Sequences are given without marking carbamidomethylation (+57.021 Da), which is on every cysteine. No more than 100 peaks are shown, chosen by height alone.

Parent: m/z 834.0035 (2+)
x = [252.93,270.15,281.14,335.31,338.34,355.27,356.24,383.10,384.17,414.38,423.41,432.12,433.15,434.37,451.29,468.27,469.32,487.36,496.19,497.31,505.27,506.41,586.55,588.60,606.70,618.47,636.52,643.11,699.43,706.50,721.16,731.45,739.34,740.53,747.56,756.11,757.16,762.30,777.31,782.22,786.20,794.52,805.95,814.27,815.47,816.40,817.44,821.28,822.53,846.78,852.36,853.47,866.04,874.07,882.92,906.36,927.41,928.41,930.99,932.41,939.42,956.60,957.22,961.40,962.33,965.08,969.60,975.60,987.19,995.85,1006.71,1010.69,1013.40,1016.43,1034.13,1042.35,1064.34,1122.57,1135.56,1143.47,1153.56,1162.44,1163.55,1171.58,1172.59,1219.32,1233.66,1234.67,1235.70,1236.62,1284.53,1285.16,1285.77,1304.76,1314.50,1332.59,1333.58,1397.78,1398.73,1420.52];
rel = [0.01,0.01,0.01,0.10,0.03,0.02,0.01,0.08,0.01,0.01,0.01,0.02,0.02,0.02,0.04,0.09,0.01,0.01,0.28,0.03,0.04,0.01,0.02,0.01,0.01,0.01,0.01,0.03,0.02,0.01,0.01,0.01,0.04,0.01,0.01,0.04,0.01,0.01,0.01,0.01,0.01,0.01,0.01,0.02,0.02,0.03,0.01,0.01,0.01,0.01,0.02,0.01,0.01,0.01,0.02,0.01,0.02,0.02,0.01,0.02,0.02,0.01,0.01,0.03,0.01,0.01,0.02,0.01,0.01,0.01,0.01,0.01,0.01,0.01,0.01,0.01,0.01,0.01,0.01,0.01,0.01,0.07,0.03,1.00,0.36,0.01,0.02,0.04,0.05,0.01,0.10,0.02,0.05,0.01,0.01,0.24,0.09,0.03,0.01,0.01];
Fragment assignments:
- y3, 335.31
- a4, 355.27
- b4, 383.10
- b4 iso1, 384.17
- a5, 468.27
- b5, 496.19
- b5 iso1, 497.31
- y5, 505.27
- y5 iso1, 506.41
- y12(2+), 643.11
- y14(2+), 756.11
- y9, 961.40
- y9 iso1, 962.33
- b11, 1162.44
- b11 iso1, 1163.55
- y11, 1171.58
- y11 iso1, 1172.59
- b12, 1233.66
- y12, 1284.53
- b13, 1332.59
- b13 iso1, 1333.58
- y13, 1397.78
- y13 iso1, 1398.73
Interpretation: GVILLPLDDILAVSTK
How sure: 0.99
Chemical formula: C77H135N17O23
Calculated monoisotopic mass: 1665.9917 Da
Backbone bonds with an ion: 8 of 15

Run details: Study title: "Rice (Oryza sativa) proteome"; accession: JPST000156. The biological source of the sample is Oryza sativa. The sample: material: undifferentiated cultured cells; extract: tryptic digest. Digested with trypsin. Spectra from LTQ Orbitrap. Low-resolution MS/MS; allow 0.5 m/z on fragment masses.